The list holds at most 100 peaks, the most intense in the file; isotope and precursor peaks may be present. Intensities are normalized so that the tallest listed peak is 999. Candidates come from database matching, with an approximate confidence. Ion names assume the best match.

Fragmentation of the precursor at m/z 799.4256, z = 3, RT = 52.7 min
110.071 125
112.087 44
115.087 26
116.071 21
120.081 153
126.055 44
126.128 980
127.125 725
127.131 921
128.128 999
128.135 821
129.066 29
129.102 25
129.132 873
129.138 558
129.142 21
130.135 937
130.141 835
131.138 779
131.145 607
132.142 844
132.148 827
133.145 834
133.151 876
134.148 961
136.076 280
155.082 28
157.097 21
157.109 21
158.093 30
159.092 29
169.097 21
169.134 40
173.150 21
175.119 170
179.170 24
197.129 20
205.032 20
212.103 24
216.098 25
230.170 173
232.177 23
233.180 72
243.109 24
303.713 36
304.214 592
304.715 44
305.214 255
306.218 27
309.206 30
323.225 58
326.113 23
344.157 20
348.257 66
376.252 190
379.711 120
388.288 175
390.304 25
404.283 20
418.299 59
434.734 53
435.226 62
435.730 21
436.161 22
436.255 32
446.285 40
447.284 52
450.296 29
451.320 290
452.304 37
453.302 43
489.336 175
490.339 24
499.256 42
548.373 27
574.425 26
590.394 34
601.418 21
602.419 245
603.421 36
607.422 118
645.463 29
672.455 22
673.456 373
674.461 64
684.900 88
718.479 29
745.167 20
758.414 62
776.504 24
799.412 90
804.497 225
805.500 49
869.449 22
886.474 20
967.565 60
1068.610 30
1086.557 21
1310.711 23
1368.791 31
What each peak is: 112.087 is imm. R-NH3; 126.128 is reporter; 127.125 is reporter; 127.131 is reporter; 128.128 is reporter; 128.135 is reporter; 129.132 is reporter; 129.138 is reporter; 129.142 is reporter; 130.135 is reporter; 130.141 is reporter; 131.138 is reporter; 131.145 is reporter; 132.142 is reporter; 132.148 is reporter; 133.145 is reporter; 133.151 is reporter; 134.148 is reporter; 136.076 is imm. Y; 216.098 is int(TN); 243.109 is int(NQ); 304.214 is y2^2; 304.715 is y2^2 iso1; 305.214 is tag ion; 306.218 is tag ion iso1; 344.157 is int(TNQ); 348.257 is a1; 376.252 is b1; 379.711 is y3^2; 435.226 is y4-NH3^2; 435.730 is y4-NH3^2 iso1; 436.161 is int(QC(triox)R); 451.320 is y1; 489.336 is b2; 490.339 is b2 iso1; 499.256 is y5-H2O^2; 574.425 is a3; 590.394 is y2-NH3; 602.419 is b3; 603.421 is b3 iso1; 607.422 is y2; 645.463 is a4; 673.456 is b4; 674.461 is b4 iso1; 758.414 is y3; 776.504 is a5; 804.497 is b5; 805.500 is b5 iso1; 869.449 is y4-NH3; 886.474 is y4; 967.565 is b6; 1068.610 is b7; 1086.557 is y6; 1310.711 is b9
Best candidate: (tmtpro)-ALLAMYTNQAEQC(triox)RK(tmtpro) (highly likely, 90%)
Mods: a TMTpro tag on the N-terminus, trioxidation on C13 and a TMTpro tag on K15; Precursor mass error: +2.7 ppm; Explained intensity: 89%; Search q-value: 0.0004; Organism: Homo sapiens; Neutral mass: 2395.255 Da

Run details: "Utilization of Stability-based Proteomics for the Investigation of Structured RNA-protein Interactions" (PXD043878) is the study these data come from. Sample organism: Homo sapiens. Experimental condition: strain: LNCaP; material: nuclear lysate. Proteolysis was carried out with trypsin. Peptides were fragmented with HCD and the spectra were recorded on Orbitrap Exploris 480.